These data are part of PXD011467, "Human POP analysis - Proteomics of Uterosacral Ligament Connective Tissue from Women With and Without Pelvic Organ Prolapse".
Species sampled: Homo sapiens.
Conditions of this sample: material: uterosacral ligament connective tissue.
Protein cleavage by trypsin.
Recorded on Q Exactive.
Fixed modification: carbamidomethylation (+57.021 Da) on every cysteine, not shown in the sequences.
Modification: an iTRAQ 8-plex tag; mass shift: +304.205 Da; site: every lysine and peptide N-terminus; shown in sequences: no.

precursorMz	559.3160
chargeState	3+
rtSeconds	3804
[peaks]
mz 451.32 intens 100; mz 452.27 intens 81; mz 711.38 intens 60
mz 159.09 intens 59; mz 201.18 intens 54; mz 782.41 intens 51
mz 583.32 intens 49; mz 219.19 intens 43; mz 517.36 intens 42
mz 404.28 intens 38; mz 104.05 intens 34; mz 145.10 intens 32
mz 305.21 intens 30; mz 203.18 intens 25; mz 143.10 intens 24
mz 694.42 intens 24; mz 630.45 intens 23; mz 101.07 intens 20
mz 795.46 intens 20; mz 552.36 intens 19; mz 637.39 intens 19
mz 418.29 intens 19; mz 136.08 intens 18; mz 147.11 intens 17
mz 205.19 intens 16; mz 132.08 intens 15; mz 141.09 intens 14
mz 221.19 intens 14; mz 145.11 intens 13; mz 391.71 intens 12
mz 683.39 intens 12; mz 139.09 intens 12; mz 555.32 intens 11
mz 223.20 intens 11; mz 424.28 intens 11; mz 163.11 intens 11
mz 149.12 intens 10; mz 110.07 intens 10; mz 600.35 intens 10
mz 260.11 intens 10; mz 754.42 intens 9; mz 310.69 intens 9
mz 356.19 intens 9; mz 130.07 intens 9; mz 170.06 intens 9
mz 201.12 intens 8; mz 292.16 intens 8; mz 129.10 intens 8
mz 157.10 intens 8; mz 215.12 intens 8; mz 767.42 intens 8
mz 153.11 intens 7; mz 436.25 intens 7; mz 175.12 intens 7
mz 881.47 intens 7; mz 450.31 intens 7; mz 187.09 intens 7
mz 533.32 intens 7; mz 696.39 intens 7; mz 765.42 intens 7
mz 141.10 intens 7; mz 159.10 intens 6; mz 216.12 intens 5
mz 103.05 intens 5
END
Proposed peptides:
  FMQAVTGWK [99%]
Mods: only the fixed ones; Matched intensity: 42%; Cleavages seen: 7 of 8; Protein match: Angiotensinogen (AGT, P01019); Location: 245-253; Taxon: Homo sapiens
Fragment ions: 101.07 imm(Q); 104.05 imm(M); 159.09 imm(W); 201.12 internal VT; 260.11 internal MQ; 305.21 intact tag; 310.69 y2-NH3^2; 424.28 a1; 451.32 y1; 555.32 a2; 583.32 b2; 637.39 y2; 694.42 y3; 711.38 b3; 754.42 a4; 782.41 b4; 795.46 y4; 881.47 b5